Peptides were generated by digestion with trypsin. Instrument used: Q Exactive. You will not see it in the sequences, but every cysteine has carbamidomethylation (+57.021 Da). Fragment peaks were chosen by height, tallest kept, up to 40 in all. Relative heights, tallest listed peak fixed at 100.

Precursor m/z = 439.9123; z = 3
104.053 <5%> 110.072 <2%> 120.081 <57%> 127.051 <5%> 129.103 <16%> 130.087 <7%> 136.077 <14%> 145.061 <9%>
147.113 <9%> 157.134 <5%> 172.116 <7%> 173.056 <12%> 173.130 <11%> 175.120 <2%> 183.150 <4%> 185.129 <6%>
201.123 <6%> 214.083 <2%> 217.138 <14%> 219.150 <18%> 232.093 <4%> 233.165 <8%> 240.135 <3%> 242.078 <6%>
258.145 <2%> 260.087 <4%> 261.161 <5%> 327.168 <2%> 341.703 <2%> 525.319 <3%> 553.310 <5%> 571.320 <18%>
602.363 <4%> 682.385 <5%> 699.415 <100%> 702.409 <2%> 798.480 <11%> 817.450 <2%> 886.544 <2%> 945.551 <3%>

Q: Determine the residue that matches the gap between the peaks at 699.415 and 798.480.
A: The gap equals 99.065 and corresponds to valine (V), which has a residue mass of 99.068.

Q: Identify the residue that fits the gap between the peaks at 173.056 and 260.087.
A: The difference is 87.031, which corresponds to serine (S), residue mass 87.032.

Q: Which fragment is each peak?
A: 147.113 y1; 602.363 y5; 699.415 y6; 798.480 y7; 945.551 y8; 173.056 b2; 260.087 b3; 129.103 y1-H2O; 130.087 y1-NH3; 258.145 y2-H2O; 682.385 y6-NH3; 242.078 b3-H2O; 145.061 a2; 232.093 a3; 173.130 int(SL-CO); 201.123 int(SL); 233.165 int(LF-CO); 261.161 int(LF); 553.310 int(PLRGE); 120.081 immonium F

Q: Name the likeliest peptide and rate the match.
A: {"DGSLFVPLRGEK": "99%"}

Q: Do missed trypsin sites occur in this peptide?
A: 1 found, after R9.

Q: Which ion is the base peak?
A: Ion y6 is the peak at m/z 699.415: the last 6 residues (PLRGEK), charge 1+.